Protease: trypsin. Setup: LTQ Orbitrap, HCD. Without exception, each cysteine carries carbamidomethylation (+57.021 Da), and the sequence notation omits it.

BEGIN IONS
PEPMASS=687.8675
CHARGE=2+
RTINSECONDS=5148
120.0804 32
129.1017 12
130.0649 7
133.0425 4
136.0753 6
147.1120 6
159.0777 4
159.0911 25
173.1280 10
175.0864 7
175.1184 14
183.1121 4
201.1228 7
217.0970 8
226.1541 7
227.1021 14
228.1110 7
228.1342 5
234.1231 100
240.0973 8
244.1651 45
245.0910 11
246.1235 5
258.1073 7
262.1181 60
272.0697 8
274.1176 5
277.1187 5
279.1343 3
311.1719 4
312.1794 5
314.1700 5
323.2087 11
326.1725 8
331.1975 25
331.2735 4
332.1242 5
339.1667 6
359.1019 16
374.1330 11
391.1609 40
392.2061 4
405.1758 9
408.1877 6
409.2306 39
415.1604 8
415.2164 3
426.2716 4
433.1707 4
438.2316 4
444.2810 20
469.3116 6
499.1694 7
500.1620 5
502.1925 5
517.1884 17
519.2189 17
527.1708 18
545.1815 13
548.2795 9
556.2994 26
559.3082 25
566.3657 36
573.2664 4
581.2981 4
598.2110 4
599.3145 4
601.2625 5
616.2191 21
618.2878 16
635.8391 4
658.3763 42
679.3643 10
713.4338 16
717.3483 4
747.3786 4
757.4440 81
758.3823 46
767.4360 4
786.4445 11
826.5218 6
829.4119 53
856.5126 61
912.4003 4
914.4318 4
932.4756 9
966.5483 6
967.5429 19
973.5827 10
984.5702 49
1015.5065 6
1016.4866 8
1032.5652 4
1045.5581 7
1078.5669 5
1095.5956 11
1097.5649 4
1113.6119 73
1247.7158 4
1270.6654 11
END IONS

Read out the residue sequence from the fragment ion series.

Neutral precursor mass: 1373.720 Da, from m/z 687.8675 at charge 2+.

Beginning at water plus a proton (19.018), read the y ions from the C-terminus:
y1 147.1120: +128.0942 = K
y2 244.1651: +97.0531 = P
y3 331.1975: +87.0324 = S
y4 444.2810: +113.0835 = L/I
y5 559.3082: +115.0272 = D
y6 658.3763: +99.0681 = V
y7 757.4440: +99.0677 = V
y8 856.5126: +99.0686 = V
y9 984.5702: +128.0576 = Q
y10 1113.6119: +129.0417 = E
Between the last y ion and the whole peptide (MH+): 261.12 = perhaps F + N (order unknown)

b-ion series, N-terminus onward, starting at 1.007 (a proton):
b2 262.1181: +261.1108 = perhaps F + N (order unknown)
b3 391.1609: +129.0428 = E
b4 519.2189: +128.0580 = Q
b5 618.2878: +99.0689 = V
b6 717.3483: +99.0605 = V

Sequence with mass gaps: <gap 261.1108>EQVVVDLSPK. L = Leu or Ile.

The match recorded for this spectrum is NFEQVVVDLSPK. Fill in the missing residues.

The gap of 261.1108 is NF, calculated 261.111.
Calculated mass 1373.719 Da; observed 1373.720 Da.

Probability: 99%
Peak assignments: 147.11 y1, 244.17 y2, 331.20 y3, 444.28 y4, 559.31 y5, 658.38 y6, 757.44 y7, 856.51 y8, 984.57 y9, 1113.61 y10, 262.12 b2, 391.16 b3, 519.22 b4, 618.29 b5, 717.35 b6, 129.10 y1-18, 226.15 y2-18, 314.17 y3-17, 426.27 y4-18, 967.54 y9-17, 1095.60 y10-18, 245.09 b2-17, 374.13 b3-17, 502.19 b4-17, 601.26 b5-17, 914.43 b8-17, 234.12 a2, 173.13 internal-LS-28, 183.11 internal-LS-18, 201.12 internal-LS, 228.13 internal-QV, 240.10 internal-EQ-18, 258.11 internal-EQ, 277.12 internal-FE, 405.18 internal-FEQ, 415.22 internal-VDLS, 120.08 immonium F